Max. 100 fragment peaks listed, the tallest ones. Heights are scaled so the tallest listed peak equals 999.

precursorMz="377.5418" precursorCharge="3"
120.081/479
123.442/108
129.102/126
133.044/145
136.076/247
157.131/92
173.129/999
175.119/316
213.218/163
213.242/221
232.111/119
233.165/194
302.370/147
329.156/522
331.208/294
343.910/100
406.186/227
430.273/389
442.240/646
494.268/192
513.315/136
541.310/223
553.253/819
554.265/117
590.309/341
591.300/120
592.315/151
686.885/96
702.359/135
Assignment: RGDLVC[Carbamidomethyl]VVGR
Assignment confidence: 99%
Competing matches: none
Modified residues: carbamidomethylation on C6
Theoretical neutral mass: 1129.6026 Da
Explained intensity: 38%
From protein: Bile pigment transporter 1 (BPT1, P14772)
Measured neutral mass: 1129.604 Da
Residues whose order the peaks leave open: R1-D3, V8-G9
Explained peaks: 133.044 -> imm(C(cam)); 175.119 -> y1+; 329.156 -> b3+; 331.208 -> y3+; 430.273 -> y4+; 442.240 -> b4+; 513.315 -> a5+; 541.310 -> b5+; 590.309 -> y5+

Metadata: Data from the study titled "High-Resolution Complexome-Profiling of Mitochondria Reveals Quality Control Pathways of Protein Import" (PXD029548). Organism of origin: Saccharomyces cerevisiae. The sample: material: isolated mitochondria; extract: digitonin-solubilised protein complexes, blue native gel slice; fraction: gel slice 113. Digestion of the proteins employed trypsin. The instrument used was Orbitrap Exploris 480.